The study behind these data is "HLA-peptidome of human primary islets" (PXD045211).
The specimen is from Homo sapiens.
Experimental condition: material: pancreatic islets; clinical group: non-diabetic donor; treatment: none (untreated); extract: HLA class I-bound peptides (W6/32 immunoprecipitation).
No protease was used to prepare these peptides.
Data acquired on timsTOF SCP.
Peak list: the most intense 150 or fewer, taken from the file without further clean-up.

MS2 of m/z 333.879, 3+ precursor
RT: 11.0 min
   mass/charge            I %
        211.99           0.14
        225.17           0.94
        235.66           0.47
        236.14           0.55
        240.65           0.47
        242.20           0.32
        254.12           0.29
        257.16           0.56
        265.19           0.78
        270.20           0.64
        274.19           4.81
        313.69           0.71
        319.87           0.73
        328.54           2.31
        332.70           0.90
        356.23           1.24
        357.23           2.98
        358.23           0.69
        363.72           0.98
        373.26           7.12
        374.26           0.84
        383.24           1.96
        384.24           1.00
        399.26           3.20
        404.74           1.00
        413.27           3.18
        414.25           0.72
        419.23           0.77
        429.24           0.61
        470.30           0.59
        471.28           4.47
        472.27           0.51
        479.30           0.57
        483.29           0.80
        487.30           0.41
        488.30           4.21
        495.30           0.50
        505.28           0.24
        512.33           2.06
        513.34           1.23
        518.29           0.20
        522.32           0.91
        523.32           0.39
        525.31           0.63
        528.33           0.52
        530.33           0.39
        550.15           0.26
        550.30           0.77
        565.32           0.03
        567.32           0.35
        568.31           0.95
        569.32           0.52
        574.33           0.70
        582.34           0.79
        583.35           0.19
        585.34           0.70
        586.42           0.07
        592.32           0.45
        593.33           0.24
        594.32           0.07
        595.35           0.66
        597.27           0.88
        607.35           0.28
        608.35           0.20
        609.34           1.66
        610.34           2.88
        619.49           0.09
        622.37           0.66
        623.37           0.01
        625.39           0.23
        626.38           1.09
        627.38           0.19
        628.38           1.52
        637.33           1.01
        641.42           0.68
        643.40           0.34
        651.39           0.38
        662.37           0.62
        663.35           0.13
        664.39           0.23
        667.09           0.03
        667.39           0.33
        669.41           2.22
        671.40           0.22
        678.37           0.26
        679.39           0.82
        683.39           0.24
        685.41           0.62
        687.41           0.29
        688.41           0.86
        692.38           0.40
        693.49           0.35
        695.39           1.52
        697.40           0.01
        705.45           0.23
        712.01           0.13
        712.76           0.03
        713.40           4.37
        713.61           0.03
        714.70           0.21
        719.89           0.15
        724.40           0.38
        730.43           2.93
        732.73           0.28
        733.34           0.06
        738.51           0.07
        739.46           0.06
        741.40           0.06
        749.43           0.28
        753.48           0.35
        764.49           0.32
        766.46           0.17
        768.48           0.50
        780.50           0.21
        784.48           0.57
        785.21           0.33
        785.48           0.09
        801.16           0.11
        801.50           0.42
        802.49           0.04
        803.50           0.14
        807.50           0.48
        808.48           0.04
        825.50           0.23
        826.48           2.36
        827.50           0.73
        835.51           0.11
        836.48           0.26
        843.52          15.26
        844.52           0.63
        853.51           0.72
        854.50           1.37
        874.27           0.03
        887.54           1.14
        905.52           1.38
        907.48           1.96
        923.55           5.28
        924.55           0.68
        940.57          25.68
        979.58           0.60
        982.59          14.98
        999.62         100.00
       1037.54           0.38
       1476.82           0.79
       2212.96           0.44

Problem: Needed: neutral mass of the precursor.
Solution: 998.615 Da, found by subtracting 1.00728 from the m/z and multiplying the difference by 3.

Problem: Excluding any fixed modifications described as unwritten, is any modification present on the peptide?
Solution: None to report.

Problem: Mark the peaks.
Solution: {"999.62": "prec", "843.52": "y7", "373.26": "y3", "274.19": "y2", "471.28": "b4", "713.40": "y6-NH3", "413.27": "b7 2+", "357.23": "b3", "730.43": "y6", "610.34": "b5-NH3", "826.48": "y7-NH3", "512.33": "y4-NH3", "356.23": "y3-NH3", "513.34": "y4-NH3 iso1", "626.38": "y5-NH3", "404.74": "b7-NH3 2+", "363.72": "b6 2+", "374.26": "y3 iso1", "265.19": "y4 2+", "313.69": "y5-NH3 2+", "358.23": "b3 iso1", "270.20": "b2", "844.52": "y7 iso1", "257.16": "y2-NH3", "236.14": "b4 2+", "807.50": "b7-H2O", "643.40": "y5", "242.20": "a2", "825.50": "b7", "627.38": "y5-NH3 iso1", "808.48": "b7-NH3"}

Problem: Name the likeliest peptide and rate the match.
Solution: RLSNRVVR (99%)

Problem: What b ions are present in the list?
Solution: b2, b3, b4, b6 and b7.

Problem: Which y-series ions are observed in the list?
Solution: y2, y3, y4, y5, y6 and y7.